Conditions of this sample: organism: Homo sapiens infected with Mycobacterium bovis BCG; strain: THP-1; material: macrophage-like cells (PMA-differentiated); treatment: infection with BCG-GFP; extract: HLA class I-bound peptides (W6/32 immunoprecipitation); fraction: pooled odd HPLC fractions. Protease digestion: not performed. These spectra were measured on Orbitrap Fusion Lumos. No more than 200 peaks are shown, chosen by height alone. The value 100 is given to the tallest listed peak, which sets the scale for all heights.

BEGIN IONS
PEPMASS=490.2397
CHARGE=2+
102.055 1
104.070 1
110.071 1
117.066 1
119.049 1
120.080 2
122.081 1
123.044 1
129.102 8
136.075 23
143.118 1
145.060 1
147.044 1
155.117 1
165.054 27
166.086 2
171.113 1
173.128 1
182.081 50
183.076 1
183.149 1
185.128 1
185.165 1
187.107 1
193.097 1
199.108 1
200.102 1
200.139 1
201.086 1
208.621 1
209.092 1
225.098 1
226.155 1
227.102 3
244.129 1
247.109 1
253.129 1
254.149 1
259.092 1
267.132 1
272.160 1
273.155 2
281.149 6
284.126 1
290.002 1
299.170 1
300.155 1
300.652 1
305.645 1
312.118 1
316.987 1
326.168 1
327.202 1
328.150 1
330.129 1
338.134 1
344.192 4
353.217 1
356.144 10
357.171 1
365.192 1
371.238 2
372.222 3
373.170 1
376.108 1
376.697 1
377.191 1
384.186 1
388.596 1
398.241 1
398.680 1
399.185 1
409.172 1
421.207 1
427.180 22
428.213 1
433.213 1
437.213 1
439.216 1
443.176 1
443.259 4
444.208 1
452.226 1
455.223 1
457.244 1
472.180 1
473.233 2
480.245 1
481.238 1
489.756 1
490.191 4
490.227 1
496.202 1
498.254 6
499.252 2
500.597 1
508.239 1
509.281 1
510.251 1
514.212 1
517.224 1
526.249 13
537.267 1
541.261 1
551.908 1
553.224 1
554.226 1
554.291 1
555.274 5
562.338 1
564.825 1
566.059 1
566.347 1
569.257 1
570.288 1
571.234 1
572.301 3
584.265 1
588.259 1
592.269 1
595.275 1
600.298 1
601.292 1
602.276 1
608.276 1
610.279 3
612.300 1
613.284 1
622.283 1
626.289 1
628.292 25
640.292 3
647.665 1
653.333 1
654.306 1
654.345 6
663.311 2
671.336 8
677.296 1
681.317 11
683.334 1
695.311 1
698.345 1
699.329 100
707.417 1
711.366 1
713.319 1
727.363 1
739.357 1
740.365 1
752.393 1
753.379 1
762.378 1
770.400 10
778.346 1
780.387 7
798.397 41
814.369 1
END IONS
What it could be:
1. TPTSGPSAVY - 0.90
Protein: MCE-family protein MCE1F (mce1F, A0A655IHJ4)
Protein positions: 478-487
Precursor neutral mass: 978.465 Da
Assigned peaks: 182.081 y1, 281.149 y2, 439.216 y4, 199.108 b2, 300.155 b3, 444.208 b5, 541.261 b6, 628.292 b7, 699.329 b8, 798.397 b9, 421.207 y4-H2O, 610.279 b7-H2O, 681.317 b8-H2O, 780.387 b9-H2O, 171.113 a2, 272.160 a3, 600.298 a7, 671.336 a8, 770.400 a9, 481.238 parent-H2O++, 117.066 internal-SG-CO, 145.060 internal-SG, 136.075 imm(Y)